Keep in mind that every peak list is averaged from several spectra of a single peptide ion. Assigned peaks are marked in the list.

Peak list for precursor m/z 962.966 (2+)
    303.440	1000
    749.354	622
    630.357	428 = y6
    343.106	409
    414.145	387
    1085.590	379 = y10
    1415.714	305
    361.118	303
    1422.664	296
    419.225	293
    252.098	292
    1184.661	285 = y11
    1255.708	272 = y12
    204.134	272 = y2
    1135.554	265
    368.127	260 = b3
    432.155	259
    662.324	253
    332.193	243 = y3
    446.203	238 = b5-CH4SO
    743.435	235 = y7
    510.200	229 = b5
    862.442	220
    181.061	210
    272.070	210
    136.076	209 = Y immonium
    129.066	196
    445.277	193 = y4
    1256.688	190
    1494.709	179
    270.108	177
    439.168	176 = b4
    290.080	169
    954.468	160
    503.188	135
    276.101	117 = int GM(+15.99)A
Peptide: YGM(+15.99)AAC(+57.02)AVDNLINALQGK
Probability: 0.99
Mods: oxidation on M3 and carbamidomethylation on C6
Calculated mass: 1923.9183 Da
Stretches of unproven order: Y1-M3, D9-L11, N13-A14, G17-K18

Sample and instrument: The sample is from Escherichia coli. Precursor fragmentation: HCD.